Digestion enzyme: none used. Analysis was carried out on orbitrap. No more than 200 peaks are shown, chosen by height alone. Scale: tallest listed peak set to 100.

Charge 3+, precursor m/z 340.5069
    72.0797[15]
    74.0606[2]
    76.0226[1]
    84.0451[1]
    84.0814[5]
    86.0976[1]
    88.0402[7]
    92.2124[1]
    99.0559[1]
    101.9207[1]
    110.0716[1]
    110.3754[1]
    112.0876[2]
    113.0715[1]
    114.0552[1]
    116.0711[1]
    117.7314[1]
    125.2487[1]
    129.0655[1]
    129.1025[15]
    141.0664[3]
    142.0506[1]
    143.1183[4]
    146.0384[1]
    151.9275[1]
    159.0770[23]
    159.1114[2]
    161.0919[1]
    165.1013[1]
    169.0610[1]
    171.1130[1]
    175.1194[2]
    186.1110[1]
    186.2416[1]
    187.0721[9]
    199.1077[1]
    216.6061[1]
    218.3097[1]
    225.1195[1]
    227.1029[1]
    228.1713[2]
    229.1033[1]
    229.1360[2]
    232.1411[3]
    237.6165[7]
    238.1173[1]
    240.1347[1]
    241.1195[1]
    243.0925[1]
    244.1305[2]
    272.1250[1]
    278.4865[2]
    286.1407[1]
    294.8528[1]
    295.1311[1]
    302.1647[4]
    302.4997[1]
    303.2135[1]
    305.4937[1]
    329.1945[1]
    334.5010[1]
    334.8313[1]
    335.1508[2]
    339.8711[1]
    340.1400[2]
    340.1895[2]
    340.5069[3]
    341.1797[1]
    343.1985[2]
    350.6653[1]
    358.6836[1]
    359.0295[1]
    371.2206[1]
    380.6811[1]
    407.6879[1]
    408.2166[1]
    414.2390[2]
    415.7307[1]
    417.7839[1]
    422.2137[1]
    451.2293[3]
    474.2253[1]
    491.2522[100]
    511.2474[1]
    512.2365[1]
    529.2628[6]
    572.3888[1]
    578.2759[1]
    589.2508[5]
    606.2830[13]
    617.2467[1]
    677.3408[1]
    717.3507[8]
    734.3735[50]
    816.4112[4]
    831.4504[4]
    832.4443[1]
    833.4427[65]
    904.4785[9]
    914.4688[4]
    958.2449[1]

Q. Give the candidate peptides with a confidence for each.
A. DAVKDCRGR
Probability correct: 99%

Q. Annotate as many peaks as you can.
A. 175.1194 (y1+) | 232.1411 (y2+) | 491.2522 (y4+) | 606.2830 (y5+) | 734.3735 (y6+) | 833.4427 (y7+) | 278.4865 (y7+++) | 904.4785 (y8+) | 302.1647 (y8+++) | 187.0721 (b2+) | 286.1407 (b3+) | 414.2390 (b4+) | 529.2628 (b5+) | 186.1110 (y3-NH3++) | 474.2253 (y4-NH3+) | 237.6165 (y4-NH3++) | 589.2508 (y5-NH3+) | 295.1311 (y5-NH3++) | 717.3507 (y6-NH3+) | 358.6836 (y6-H2O++) | 816.4112 (y7-NH3+) | 408.2166 (y7-H2O++) | 169.0610 (b2-H2O+) | 199.1077 (b4-NH3++) | 511.2474 (b5-H2O+) | 512.2365 (b5-NH3+) | 88.0402 (a1+) | 159.0770 (a2+) | 334.5010 (precursor-H2O+++) | 334.8313 (precursor-NH3+++) | 340.5069 (precursor+++) | 143.1183 (internal AV-CO) | 171.1130 (internal AV) | 228.1713 (internal VK) | 244.1305 (internal KD) | 343.1985 (internal VKD) | 72.0797 (Imm-V) | 84.0814 (Imm-K-NH3) | 112.0876 (Imm-R-NH3) | 238.1173 (y4-NH3++ iso1) | 302.4997 (y8+++ iso1)